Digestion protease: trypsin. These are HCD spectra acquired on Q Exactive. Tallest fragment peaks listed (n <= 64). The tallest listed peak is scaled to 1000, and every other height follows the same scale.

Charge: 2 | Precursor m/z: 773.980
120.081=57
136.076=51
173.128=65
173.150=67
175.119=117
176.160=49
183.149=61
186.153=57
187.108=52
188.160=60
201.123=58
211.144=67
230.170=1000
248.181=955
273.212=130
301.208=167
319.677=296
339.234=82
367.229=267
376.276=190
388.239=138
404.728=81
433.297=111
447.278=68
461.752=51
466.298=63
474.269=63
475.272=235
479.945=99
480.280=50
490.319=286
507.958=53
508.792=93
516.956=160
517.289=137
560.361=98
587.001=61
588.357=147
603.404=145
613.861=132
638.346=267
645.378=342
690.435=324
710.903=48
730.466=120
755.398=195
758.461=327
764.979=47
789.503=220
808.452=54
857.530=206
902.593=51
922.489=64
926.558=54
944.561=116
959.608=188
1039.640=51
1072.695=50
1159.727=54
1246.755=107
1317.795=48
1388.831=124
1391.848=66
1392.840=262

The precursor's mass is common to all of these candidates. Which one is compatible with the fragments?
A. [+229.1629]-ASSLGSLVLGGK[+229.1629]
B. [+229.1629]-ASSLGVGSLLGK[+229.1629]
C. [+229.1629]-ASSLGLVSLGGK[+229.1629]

Select C ([+229.1629]-ASSLGLVSLGGK[+229.1629]). The counts of b and y ions that match are 15 for A, 12 for B and 19 for C.

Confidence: 0.99
Identified fragments:
376.276	y1
433.297	y2
490.319	y3
603.404	y4
690.435	y5
789.503	y6
902.593	y7
959.608	y8
1072.695	y9
1159.727	y10
1246.755	y11
301.208	b1
388.239	b2
475.272	b3
588.357	b4
645.378	b5
758.461	b6
857.530	b7
944.561	b8
926.558	b8-18
1039.640	b9-18
273.212	a1
447.278	a3
560.361	a4
730.466	a6
764.979	parent-18^2
230.170	cleaved tag